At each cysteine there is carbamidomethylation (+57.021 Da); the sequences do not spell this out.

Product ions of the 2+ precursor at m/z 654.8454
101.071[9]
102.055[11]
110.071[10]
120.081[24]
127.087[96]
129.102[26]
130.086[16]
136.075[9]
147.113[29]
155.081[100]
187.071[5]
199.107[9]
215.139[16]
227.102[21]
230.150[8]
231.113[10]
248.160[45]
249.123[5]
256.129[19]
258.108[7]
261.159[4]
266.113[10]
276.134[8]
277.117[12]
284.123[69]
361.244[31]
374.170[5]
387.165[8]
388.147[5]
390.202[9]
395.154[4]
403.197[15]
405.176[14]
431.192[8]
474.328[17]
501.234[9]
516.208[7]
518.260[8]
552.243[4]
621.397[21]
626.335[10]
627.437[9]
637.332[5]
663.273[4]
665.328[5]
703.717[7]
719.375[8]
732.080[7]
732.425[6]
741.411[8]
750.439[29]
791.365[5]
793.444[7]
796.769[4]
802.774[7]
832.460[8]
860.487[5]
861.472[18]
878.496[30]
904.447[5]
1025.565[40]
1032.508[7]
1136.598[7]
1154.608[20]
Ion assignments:
ion	m/z
y1	147.11
y2	248.16
y3	361.24
y4	474.33
y5	621.40
y6	750.44
y7	878.50
y8	1025.57
y9	1154.61
y10(2+)	626.34
b2	155.08
b3	284.12
b4	431.19
y1-H2O	129.10
y1-NH3	130.09
y2-H2O	230.15
y6-H2O	732.43
y7-H2O	860.49
y7-NH3	861.47
y9-H2O	1136.60
b3-H2O	266.11
a2	127.09
a3	256.13
a4	403.20
internal PE-CO	199.11
internal LT	215.14
internal PE	227.10
internal EF-CO	249.12
internal QE	258.11
internal FL	261.16
internal FQ	276.13
internal EF	277.12
internal PEF	374.17
internal EFQ-H2O	387.17
internal EFL	390.20
internal EFQ	405.18
internal QEFL	518.26
internal FQEF	552.24
immonium Q	101.07
immonium E	102.06
immonium F	120.08
Matches:
#1 GPEFQEFLLTK - 99%
Calculated mass: 1307.6762 Da; Error: +0.1 ppm; Share of listed intensity explained: 85%; Cleavages seen: 10 of 10; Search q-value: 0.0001; Protein's organism: Homo sapiens; Precursor neutral mass: 1307.676 Da; Stretches of unproven order: none

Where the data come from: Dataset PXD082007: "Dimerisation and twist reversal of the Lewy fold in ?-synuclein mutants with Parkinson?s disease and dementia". The specimen is from Homo sapiens. Recorded for this sample: material: brain; extract: sarkosyl-insoluble fraction; method: label-free LC-MS/MS, Q Exactive Plus. The proteins underwent trypsin digestion. Fragmentation = HCD.